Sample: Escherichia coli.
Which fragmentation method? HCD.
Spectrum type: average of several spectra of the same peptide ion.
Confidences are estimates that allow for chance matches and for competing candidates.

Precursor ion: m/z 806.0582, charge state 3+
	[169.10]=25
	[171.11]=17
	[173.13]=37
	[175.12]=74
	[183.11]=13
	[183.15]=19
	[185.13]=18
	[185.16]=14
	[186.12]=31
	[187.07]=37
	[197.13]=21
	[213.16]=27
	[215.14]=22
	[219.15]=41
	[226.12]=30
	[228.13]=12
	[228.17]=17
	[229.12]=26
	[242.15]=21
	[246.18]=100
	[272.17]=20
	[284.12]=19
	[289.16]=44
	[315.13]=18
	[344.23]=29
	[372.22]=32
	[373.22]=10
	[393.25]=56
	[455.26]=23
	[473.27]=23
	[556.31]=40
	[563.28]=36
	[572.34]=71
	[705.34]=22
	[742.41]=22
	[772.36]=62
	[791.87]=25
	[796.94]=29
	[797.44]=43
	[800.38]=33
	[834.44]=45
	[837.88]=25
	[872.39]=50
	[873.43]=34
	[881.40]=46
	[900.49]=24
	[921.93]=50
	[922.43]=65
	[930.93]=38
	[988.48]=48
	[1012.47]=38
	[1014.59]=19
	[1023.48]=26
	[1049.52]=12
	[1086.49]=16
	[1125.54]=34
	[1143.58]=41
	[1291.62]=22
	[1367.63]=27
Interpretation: KGSVTVFDSQGNAHDMSVYFVK
Confidence: confident
Modifications: none
Calculated mass: 2415.1529 Da
Matched intensity: 61%
Cleavages seen: 14 of 21
Species: Escherichia coli
Residues the ladder does not order: K1-G2, S3-V4, F7-D8, S9-Q10, G11-A13, V21-K22
Assigned peaks: y2 = 246.18 | b6 = 572.34 | b18-NH3 2+ = 922.43 | b15 2+ = 772.36 | y3 = 393.25 | b18-H2O 2+ = 921.93 | b17-H2O 2+ = 872.39 | y8 = 988.48 | b17 2+ = 881.40 | b8 = 834.44 | y4 = 556.31 | b19 2+ = 1012.47 | b18 2+ = 930.93 | y9 2+ = 563.28 | y9 = 1125.54 | precursor-NH3 3+ = 800.38 | b4 = 372.22 | b2 = 186.12 | a4 = 344.23 | y12 = 1367.63 | y14 2+ = 791.87 | b2-NH3 = 169.10 | b16 2+ = 837.88 | b5-H2O = 455.26 | b5 = 473.27 | b13 = 1291.62 | y6 = 742.41 | y3 2+ = 197.13 | y2-H2O = 228.17 | b10 = 1049.52 | b5-H2O 2+ = 228.13 | b4 iso1 = 373.22